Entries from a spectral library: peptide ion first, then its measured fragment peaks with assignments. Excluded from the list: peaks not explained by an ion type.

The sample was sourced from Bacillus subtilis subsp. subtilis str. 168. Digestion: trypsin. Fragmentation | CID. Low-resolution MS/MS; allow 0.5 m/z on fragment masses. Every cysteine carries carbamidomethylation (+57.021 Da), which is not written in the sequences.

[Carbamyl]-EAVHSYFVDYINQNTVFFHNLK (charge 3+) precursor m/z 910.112
374.28	17	y3
480.30	21	b4
511.31	15	y4
658.47	29	y5
681.74	31	y11^2
712.37	15	b6-18
730.39	16	b6
805.54	87	y6
806.59	53	y6 13C
819.68	52	y13^2
877.45	66	b7
878.52	33	b7 13C
1000.38	27	y16^2
1005.72	28	y8
1081.72	63	y17^2
1091.52	60	b9
1092.70	44	b9 13C
1119.75	43	y9
1125.34	85	y18^2
1178.38	18	b19^2
1193.99	100	y19^2
1247.76	17	y10
1254.66	38	b10
1255.59	34	b10 13C
1278.88	16	y21^2
1291.82	28	b21^2
1367.71	37	b11
1368.66	26	b11 13C
Confidence in the match: probable